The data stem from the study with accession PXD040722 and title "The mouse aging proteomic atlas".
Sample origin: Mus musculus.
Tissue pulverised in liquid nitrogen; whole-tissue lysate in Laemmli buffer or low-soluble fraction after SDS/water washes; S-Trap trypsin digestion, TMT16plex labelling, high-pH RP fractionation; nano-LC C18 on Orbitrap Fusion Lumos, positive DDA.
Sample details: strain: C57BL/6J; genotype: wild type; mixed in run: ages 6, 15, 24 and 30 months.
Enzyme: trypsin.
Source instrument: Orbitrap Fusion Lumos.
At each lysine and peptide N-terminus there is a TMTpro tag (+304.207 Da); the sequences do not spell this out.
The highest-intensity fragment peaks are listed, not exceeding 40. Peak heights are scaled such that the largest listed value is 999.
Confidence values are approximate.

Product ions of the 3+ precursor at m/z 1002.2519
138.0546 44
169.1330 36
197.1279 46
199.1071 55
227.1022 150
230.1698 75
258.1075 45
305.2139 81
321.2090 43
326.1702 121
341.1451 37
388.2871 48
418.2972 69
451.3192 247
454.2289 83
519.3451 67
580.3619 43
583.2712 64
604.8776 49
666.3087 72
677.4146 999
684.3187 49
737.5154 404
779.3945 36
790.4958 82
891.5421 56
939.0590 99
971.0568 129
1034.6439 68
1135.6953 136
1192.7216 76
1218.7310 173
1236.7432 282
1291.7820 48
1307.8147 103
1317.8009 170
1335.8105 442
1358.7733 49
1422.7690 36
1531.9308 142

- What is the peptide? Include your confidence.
  - KPEATTVPVPEVQETIPEK, probability 0.99

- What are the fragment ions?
  169.1330: internal VP-CO; 197.1279: internal VP; 199.1071: internal PE-CO; 227.1022: internal PE; 258.1075: internal QE; 305.2139: whole tag; 326.1702: internal VPE; 451.3192: y_1; 454.2289: internal PEVQ; 580.3619: y_2; 583.2712: internal PEVQE; 677.4146: y_3; 684.3187: internal PEVQET; 737.5154: b_1; 790.4958: y_4; 891.5421: y_5; 1034.6439: b_4; 1135.6953: b_5; 1218.7310: b_6-H2O; 1236.7432: b_6; 1307.8147: a_7; 1317.8009: b_7-H2O; 1335.8105: b_7; 1531.9308: b_9

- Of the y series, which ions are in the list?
  y1, y2, y3, y4 and y5.